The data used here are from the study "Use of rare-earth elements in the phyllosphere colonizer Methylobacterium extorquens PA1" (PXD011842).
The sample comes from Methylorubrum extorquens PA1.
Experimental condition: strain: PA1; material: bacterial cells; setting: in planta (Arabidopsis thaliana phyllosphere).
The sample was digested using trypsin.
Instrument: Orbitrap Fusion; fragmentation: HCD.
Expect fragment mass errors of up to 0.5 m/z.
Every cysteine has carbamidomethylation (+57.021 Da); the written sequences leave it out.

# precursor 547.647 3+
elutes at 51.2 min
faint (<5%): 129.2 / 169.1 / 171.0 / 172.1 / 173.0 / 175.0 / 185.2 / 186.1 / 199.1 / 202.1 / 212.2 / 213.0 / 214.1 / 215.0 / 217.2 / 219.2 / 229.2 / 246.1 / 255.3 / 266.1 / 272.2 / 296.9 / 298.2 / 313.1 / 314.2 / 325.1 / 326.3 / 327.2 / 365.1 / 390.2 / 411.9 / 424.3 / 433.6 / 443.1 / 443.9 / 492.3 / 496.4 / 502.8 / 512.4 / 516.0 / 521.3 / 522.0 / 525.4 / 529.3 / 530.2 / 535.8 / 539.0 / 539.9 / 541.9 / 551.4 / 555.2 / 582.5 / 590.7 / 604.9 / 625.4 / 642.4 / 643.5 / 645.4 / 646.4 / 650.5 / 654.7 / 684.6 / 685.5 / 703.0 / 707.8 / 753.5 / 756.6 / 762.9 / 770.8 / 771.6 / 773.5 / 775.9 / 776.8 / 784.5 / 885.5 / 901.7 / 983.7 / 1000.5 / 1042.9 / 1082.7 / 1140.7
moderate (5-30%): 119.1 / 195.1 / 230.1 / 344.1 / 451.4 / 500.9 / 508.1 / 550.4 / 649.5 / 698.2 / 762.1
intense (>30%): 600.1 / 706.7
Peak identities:
m/z 272.2: y2 +PR
m/z 529.3: y4 +TR
m/z 773.5: y6 +MI
m/z 451.4: y7++ +Q
m/z 1000.5: y8 +V
m/z 500.9: y8++
m/z 550.4: y9++ +V
m/z 600.1: y10++ +V
m/z 649.5: y11++ +V
m/z 706.7: y12++ +N
m/z 770.8: y13++ +Q
m/z 230.1: b2 +TQ
m/z 344.1: b3 +N
m/z 443.1: b4 +V
m/z 212.2: b2-H2O
Best candidate: TQNVVVVQMITRPR 0.99
Mods: none; Elemental formula: C70H125N23O20S; Theoretical neutral mass: 1639.9192 Da; Backbone bonds with an ion: 10 of 13; Measured neutral mass: 1639.919 Da